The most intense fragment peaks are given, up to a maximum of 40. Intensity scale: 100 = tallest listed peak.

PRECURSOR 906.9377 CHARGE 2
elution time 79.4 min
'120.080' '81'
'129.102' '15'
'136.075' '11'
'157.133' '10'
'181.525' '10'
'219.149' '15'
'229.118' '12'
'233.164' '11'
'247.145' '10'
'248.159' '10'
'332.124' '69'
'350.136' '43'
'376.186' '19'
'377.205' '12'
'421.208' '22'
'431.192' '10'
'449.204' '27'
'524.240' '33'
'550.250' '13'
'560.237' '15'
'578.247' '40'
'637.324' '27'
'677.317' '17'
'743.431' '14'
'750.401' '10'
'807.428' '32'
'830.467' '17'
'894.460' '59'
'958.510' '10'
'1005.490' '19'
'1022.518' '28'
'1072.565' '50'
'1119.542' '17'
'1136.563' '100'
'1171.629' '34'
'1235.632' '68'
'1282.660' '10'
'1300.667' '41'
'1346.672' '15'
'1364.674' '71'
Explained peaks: 1136.56 y10, 120.08 imm F, 1364.67 y12, 332.12 b3-H2O, 1235.63 y11, 894.46 y8, 1072.57 y10-CH4SO, 350.14 b3, 1300.67 y12-CH4SO, 578.25 b5, 1171.63 y11-CH4SO, 524.24 y4, 807.43 y7, 1022.52 y9, 637.32 y5, 449.20 b4, 421.21 a4, 1005.49 y9-NH3, 376.19 internal-FVE, 1119.54 y10-NH3, 830.47 y8-CH4SO, 677.32 b6, 219.15 internal-FV-CO, 129.10 y1-H2O, 560.24 b5-H2O, 1346.67 y12-H2O, 743.43 y7-CH4SO, 550.25 a5, 377.21 y3, 229.12 internal-VE, 247.15 internal-FV, 431.19 b4-H2O, 750.40 y6, 248.16 y2
Matches:
* N(+0.98)SFVEVNQSGLLM(+15.99)ETK	0.98
Modified residues: deamidation on N1 and oxidation on M13
Formula: C77H125N19O29S
Precursor mass error: -0.2 ppm
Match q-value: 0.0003
Protein match: Protein TRIGALACTOSYLDIACYLGLYCEROL 2 (KIW84_020685, A0A9D5B2Y1)
Protein positions: 184-199
Protein's organism: Pisum sativum
Observed mass: 1811.861 Da

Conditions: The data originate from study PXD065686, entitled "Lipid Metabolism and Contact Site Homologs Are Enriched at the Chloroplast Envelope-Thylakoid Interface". The material is from Lathyrus oleraceus. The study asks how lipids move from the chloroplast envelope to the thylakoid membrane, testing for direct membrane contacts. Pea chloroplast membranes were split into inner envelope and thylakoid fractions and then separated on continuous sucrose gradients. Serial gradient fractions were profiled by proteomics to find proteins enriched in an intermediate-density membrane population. Experimental condition: material: chloroplast membrane fraction; extract: sucrose gradient membrane fraction, in-gel tryptic digest. Digestion was done with trypsin. Tandem mass spectra were obtained on Orbitrap Eclipse.